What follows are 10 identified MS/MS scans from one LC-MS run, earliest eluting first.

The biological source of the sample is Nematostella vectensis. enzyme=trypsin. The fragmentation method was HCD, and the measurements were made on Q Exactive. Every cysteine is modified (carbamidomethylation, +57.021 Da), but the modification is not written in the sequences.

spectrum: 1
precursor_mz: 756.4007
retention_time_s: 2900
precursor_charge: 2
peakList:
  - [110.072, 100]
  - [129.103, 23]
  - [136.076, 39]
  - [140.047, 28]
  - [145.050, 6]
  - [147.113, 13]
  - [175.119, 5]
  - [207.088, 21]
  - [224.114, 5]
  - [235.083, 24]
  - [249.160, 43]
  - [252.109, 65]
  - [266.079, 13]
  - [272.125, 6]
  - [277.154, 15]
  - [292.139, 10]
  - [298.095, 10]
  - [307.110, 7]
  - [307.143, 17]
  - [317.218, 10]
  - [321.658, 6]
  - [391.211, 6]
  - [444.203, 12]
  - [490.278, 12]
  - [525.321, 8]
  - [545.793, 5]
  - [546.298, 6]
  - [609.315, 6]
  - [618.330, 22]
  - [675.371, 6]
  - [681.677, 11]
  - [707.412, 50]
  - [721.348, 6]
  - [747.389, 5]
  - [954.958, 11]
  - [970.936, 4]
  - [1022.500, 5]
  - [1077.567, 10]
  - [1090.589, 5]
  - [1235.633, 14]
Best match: YLSATTNHVAHGLK (prob. 90%)
Calculated mass: 1510.7892 Da; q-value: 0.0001; Residues the ladder does not order: Y1-L2, S3-A4, T5-V9, A10-H11, G12-L13
Peaks accounted for: H immonium = 110.072 | y1-H2O = 129.103 | Y immonium = 136.076 | y1 = 147.113 | internal-NH-CO = 224.114 | a2 = 249.160 | internal-NH = 252.109 | b2 = 277.154 | y3 = 317.218 | y5 = 525.321 | y12-H2O++ = 609.315 | y12++ = 618.330 | precursor-H2O++ = 747.389 | y10 = 1077.567 | y12 = 1235.633

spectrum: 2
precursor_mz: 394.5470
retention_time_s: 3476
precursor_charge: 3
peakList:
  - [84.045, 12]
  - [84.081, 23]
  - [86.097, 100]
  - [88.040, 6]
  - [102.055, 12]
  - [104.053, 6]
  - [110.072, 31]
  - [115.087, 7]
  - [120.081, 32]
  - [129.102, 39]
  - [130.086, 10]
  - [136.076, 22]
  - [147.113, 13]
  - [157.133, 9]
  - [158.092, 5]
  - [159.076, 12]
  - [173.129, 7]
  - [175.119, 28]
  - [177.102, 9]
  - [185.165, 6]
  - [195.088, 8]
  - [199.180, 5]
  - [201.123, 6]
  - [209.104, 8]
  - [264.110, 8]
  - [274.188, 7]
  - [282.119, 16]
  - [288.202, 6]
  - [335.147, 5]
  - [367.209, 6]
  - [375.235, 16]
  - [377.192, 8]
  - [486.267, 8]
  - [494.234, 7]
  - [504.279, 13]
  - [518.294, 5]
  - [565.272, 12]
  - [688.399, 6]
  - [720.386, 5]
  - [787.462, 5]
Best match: DAAHVALETVR (prob. 99%)
Calculated mass: 1180.6200 Da; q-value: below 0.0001; Residues the ladder does not order: D1-H4
Peaks accounted for: E-H2O immonium = 84.045 | L/I immonium = 86.097 | a1 = 88.040 | E immonium = 102.055 | H immonium = 110.072 | y1-NH3 = 158.092 | a2 = 159.076 | internal-TV-CO = 173.129 | y1 = 175.119 | internal-TV = 201.123 | internal-AH = 209.104 | y2 = 274.188 | y3 = 375.235 | y4-H2O = 486.267 | b5 = 494.234 | y4 = 504.279 | b6 = 565.272 | y6 = 688.399 | y7 = 787.462

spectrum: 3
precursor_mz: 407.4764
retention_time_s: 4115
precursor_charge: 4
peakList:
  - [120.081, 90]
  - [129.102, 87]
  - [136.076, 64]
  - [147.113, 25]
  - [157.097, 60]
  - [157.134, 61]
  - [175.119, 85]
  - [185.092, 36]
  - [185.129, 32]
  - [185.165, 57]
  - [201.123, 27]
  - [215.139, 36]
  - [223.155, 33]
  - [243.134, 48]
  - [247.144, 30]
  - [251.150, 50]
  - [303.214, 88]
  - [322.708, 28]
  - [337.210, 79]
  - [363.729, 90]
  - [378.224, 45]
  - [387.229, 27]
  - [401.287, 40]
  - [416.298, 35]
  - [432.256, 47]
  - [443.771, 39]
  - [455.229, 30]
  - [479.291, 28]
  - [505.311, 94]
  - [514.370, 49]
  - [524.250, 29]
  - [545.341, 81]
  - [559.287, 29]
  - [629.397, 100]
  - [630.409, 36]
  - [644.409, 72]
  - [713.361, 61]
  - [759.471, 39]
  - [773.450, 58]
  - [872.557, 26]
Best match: KYYSQALEVLEKR (prob. 99%)
Calculated mass: 1625.8777 Da; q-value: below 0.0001; Residues the ladder does not order: K1-Y3, S4-Q5
Peaks accounted for: Y immonium = 136.076 | y1 = 175.119 | y2 = 303.214 | y5++ = 322.708 | y6-H2O++ = 378.224 | y6++ = 387.229 | y3 = 432.256 | y7++ = 443.771 | b3 = 455.229 | y8++ = 479.291 | b4-H2O = 524.250 | y4 = 545.341 | y5 = 644.409 | y6 = 773.450

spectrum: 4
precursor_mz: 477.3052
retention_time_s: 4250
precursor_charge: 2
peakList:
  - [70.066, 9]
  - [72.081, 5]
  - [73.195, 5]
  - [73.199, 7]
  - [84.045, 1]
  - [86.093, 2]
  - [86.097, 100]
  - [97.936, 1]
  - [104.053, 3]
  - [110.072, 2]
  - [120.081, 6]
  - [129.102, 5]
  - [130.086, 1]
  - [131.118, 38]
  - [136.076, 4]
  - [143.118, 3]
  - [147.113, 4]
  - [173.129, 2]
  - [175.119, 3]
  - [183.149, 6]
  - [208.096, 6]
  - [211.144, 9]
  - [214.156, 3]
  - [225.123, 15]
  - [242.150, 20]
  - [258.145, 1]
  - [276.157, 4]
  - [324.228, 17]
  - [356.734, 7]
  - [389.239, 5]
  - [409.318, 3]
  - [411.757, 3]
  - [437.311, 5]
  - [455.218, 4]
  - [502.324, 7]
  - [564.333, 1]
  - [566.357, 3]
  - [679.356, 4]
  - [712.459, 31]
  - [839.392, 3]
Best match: LQPILIEK (prob. 99%)
Calculated mass: 952.5957 Da; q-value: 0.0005; Residues the ladder does not order: L1-Q2, P3-I4
Peaks accounted for: P immonium = 70.066 | E-H2O immonium = 84.045 | L/I immonium = 86.097 | y1-H2O = 129.102 | y1-NH3 = 130.086 | y1 = 147.113 | internal-PI-CO = 183.149 | internal-PI = 211.144 | a2 = 214.156 | b2-NH3 = 225.123 | b2 = 242.150 | y2-H2O = 258.145 | y2 = 276.157 | internal-PIL = 324.228 | y6++ = 356.734 | y3 = 389.239 | y7-H2O++ = 411.757 | internal-PILI = 437.311 | y4 = 502.324 | internal-PILIE = 566.357 | y6 = 712.459

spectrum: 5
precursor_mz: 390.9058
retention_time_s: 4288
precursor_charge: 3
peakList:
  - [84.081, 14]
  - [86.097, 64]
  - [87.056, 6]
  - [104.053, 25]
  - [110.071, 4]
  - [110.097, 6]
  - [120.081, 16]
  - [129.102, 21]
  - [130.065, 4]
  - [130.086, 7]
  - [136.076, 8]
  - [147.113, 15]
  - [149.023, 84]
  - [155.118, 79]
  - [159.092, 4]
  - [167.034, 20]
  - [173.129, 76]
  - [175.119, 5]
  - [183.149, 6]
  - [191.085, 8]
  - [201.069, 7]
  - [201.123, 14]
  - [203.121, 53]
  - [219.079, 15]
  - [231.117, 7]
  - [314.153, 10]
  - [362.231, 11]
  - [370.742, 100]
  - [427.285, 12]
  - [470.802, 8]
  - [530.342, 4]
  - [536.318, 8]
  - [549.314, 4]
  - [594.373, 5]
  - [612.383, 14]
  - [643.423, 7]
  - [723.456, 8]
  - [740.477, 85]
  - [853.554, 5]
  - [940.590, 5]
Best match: VMSLPIRINK (prob. 99%)
Calculated mass: 1169.6954 Da; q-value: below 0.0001; Residues the ladder does not order: R7-N9
Peaks accounted for: K-NH3 immonium = 84.081 | L/I immonium = 86.097 | N immonium = 87.056 | M immonium = 104.053 | y1-H2O = 129.102 | y1-NH3 = 130.086 | y1 = 147.113 | internal-SL-CO = 173.129 | internal-MS-CO = 191.085 | internal-MS-H2O = 201.069 | internal-SL = 201.123 | a2 = 203.121 | internal-MS = 219.079 | b2 = 231.117 | y6-NH3++ = 362.231 | y6++ = 370.742 | y7++ = 427.285 | y8++ = 470.802 | y4 = 530.342 | y9++ = 536.318 | internal-PIRIN = 594.373 | y5 = 643.423 | y6-NH3 = 723.456 | y6 = 740.477 | y7 = 853.554 | y8 = 940.590

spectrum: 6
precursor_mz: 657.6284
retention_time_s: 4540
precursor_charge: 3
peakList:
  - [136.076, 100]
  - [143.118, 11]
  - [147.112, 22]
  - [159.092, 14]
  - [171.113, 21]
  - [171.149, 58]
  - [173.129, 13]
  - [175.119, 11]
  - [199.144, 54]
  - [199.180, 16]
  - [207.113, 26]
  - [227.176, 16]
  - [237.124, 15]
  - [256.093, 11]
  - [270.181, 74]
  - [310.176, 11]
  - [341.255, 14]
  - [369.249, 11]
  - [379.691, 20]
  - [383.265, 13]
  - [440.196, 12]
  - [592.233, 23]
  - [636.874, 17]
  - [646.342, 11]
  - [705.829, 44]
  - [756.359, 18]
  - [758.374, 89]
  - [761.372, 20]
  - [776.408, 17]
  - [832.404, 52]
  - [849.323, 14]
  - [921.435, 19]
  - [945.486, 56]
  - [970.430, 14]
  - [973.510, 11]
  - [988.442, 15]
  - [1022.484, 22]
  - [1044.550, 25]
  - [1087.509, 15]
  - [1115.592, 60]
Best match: AYNQDPCVTYPSYTYK with an M+1 precursor (prob. 90%)
Calculated mass: 1968.8564 Da; Residues the ladder does not order: A1-D5, P6-C7, P11-T14
Peaks accounted for: Y immonium = 136.076 | y1 = 147.112 | a2 = 207.113 | y2 = 310.176 | y6++ = 379.691 | b5 = 592.233 | y6 = 758.374 | b7 = 849.323 | y7 = 921.435 | y8 = 1022.484

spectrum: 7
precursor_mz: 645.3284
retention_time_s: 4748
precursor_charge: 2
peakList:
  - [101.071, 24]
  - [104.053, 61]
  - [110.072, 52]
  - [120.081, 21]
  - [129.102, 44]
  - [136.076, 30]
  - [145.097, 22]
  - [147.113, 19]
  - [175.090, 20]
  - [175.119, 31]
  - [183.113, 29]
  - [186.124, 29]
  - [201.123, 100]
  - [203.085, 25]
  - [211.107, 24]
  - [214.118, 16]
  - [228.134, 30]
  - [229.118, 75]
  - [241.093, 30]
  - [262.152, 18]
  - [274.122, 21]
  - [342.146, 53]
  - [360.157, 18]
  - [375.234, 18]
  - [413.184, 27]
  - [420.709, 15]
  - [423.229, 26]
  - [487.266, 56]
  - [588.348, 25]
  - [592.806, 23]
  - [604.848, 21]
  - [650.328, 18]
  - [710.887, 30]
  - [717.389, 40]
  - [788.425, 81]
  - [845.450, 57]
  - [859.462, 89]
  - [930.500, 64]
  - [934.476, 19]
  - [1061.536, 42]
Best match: EVMAAAENVLSR (prob. 99%)
Calculated mass: 1288.6445 Da; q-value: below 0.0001; Residues the ladder does not order: E1-V2, N8-V9
Peaks accounted for: M immonium = 104.053 | internal-MA-CO = 175.090 | y1 = 175.119 | internal-NV-CO = 186.124 | a2 = 201.123 | internal-MA = 203.085 | b2-H2O = 211.107 | internal-NV = 214.118 | b2 = 229.118 | y2 = 262.152 | internal-MAA = 274.122 | b3-H2O = 342.146 | b3 = 360.157 | y3 = 375.234 | b4-H2O = 413.184 | y5 = 588.348 | y6 = 717.389 | y7 = 788.425 | y8 = 859.462 | y9 = 930.500 | y10 = 1061.536

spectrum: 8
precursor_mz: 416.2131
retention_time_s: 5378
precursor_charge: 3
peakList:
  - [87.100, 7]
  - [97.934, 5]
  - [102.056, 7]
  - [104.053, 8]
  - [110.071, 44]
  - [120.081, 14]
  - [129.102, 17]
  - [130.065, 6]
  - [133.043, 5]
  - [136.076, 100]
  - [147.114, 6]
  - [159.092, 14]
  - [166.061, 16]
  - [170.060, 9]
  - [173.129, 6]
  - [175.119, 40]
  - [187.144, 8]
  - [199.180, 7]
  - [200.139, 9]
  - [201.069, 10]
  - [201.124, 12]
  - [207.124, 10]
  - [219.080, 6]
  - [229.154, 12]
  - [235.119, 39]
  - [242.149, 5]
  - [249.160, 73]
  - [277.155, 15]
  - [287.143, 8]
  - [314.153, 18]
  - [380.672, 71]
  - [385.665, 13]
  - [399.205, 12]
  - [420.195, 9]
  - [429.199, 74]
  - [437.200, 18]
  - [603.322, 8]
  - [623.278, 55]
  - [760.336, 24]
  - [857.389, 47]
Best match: IYLPHWMMR (prob. 99%)
Calculated mass: 1245.6151 Da; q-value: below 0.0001; Residues the ladder does not order: I1-Y2
Peaks accounted for: M immonium = 104.053 | H immonium = 110.071 | Y immonium = 136.076 | W immonium = 159.092 | y1 = 175.119 | internal-PH-CO = 207.124 | internal-PH = 235.119 | a2 = 249.160 | b2 = 277.155 | y5++ = 380.672 | y6++ = 429.199 | y3 = 437.200 | y4 = 623.278 | y5 = 760.336 | y6 = 857.389

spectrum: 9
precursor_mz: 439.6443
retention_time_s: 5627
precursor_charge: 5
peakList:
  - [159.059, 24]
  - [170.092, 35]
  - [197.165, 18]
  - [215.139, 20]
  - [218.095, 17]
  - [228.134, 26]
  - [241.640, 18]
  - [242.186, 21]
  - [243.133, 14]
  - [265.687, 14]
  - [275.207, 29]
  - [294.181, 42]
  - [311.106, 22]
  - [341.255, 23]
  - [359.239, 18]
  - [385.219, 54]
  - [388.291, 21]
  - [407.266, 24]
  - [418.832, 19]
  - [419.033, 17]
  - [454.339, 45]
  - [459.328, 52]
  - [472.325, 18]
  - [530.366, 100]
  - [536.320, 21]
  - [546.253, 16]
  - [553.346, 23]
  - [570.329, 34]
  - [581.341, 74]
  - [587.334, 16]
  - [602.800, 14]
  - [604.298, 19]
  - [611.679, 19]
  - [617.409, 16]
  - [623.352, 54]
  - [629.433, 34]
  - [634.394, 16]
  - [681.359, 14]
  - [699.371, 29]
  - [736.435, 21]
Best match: NMVQLLDKHEDEIVAALKK (prob. 90%)
Calculated mass: 2193.1827 Da; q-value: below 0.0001; Residues the ladder does not order: N1-I13
Peaks accounted for: a2 = 218.095 | y5++ = 265.687 | y2 = 275.207 | y3 = 388.291 | y4 = 459.328 | y5 = 530.366 | y6 = 629.433

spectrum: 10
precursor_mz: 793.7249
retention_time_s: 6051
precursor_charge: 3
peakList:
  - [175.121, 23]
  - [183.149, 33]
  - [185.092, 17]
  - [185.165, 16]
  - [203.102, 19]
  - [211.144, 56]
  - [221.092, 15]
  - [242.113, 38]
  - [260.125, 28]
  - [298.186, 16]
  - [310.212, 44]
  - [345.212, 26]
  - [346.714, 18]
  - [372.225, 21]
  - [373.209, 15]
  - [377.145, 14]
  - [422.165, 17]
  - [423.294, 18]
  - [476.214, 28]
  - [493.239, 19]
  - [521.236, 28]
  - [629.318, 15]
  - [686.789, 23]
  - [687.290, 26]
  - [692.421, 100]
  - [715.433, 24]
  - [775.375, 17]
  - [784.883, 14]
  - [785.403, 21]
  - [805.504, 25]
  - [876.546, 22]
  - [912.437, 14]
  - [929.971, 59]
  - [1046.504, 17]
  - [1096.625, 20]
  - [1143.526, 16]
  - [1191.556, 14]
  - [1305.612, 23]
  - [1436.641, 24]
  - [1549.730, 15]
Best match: YGSNVPLVLMNSFNTHEETVK (prob. 90%)
Calculated mass: 2378.1576 Da; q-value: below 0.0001; Residues the ladder does not order: Y1-G2, S3-N4, P6-V8, S12-K21
Peaks accounted for: b2 = 221.092 | internal-VPL = 310.212 | b4 = 422.165 | internal-PLVL = 423.294 | a5 = 493.239 | b5 = 521.236 | y13++ = 775.375 | y16++ = 929.971 | y10 = 1191.556 | y11 = 1305.612 | y12 = 1436.641 | y13 = 1549.730